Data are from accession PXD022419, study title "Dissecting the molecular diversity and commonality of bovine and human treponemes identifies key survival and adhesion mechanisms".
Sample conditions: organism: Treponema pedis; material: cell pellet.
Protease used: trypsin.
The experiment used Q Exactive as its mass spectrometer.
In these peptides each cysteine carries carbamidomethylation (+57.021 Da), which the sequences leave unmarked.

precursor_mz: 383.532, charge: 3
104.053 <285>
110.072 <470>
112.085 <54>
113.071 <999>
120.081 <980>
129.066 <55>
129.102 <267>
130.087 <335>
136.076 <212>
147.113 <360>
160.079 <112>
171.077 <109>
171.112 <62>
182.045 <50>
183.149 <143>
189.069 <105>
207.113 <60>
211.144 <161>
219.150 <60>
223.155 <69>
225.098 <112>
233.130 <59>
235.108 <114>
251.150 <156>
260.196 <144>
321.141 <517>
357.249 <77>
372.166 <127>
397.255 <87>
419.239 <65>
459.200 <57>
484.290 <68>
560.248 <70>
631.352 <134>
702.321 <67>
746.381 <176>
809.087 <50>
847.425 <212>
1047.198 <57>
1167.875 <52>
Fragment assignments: 120.081 = imm F | 110.072 = imm H | 147.113 = y1 | 130.087 = y1-NH3 | 104.053 = imm M | 129.102 = y1-H2O | 847.425 = y7 | 746.381 = y6 | 251.150 = int. HL | 260.196 = y2 | 631.352 = y5 | 372.166 = int. FSH | 235.108 = int. FS | 225.098 = int. SH | 189.069 = int. GM | 397.255 = y3 | 223.155 = int. HL-CO | 484.290 = y4 | 171.112 = b2 | 207.113 = int. FS-CO
Likeliest peptide: LGMTDFSHLK
Confidence: high
Cleavages seen: 8 of 9 | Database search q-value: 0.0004 | Protein: DNA-directed RNA polymerase subunit alpha (rpoA, S6A255) | Neutral mass: 1147.574 Da | Order taken from the database: L1-G2